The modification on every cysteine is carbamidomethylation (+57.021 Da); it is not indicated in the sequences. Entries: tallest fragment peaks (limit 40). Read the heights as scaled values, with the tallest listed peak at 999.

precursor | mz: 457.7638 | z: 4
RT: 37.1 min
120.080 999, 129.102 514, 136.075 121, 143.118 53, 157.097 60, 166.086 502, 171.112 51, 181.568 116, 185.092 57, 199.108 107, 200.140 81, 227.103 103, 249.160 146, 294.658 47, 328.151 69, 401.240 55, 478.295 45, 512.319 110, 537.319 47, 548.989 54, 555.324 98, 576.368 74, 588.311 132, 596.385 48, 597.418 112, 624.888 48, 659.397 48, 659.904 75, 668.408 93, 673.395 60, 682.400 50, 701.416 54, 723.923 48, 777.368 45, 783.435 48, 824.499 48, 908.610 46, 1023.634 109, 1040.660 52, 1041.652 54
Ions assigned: 166.09 = y1; 200.14 = b2; 597.42 = b5; 908.61 = b8; 1023.63 = b9; 512.32 = b9^2+; 576.37 = b10^2+; 624.89 = b11^2+; 668.41 = b12^2+; 478.30 = b13^3+; 659.40 = b12-H2O^2+; 659.90 = b12-NH3^2+; 157.10 = internal PS-CO; 171.11 = internal PT-CO; 185.09 = internal PS; 199.11 = internal PT; 227.10 = internal PE; 328.15 = internal PET; 120.08 = imm. F
Peptide: AKIRKPTLDKPSPETF - 99%
Mods: none | Molecular formula: C83H138N22O24 | Share of listed intensity explained: 60% | From protein: Very-long-chain 3-oxoacyl-CoA reductase (HSD17B12, Q53GQ0) | Organism: Homo sapiens | Precursor neutral mass: 1827.026 Da | Order not shown by the fragments: A1-K2, I3-K5, P6-L8, E14-T15

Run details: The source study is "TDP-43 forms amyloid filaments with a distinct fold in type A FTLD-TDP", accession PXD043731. Source organism: Homo sapiens. Enzyme: chymotrypsin. The instrument in this experiment was Orbitrap Eclipse; ions were fragmented by HCD.